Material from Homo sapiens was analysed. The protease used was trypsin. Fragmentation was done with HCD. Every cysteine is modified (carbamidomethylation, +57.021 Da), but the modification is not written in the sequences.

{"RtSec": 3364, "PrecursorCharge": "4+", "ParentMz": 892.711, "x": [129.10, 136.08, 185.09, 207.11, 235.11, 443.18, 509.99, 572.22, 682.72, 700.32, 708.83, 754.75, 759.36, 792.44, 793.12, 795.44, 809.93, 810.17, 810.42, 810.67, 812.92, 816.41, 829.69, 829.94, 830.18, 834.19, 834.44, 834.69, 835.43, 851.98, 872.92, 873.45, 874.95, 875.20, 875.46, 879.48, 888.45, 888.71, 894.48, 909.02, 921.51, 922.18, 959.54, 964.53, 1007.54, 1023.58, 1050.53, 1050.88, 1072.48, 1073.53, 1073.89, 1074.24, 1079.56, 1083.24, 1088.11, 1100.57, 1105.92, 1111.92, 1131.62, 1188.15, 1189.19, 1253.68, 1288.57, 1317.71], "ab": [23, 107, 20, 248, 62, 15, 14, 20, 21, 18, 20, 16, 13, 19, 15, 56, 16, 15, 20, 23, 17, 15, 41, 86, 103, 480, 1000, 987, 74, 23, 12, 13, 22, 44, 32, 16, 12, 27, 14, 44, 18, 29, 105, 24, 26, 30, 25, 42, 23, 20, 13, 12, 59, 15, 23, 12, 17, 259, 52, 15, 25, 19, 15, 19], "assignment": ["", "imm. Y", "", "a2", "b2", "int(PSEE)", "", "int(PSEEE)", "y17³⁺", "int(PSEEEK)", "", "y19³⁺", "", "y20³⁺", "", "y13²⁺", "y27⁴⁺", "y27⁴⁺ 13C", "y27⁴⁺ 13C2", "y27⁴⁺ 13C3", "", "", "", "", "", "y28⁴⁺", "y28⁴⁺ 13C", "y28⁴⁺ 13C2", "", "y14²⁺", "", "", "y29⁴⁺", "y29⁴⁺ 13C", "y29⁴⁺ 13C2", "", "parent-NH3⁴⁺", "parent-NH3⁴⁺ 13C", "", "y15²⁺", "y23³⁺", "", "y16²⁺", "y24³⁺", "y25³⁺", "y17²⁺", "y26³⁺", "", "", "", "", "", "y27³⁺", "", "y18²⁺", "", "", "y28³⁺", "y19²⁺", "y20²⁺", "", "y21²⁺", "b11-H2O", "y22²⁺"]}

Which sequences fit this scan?
AYPSEEEKQMLSEKTNLSLLRISNWFINAR
Estimated probability: 0.99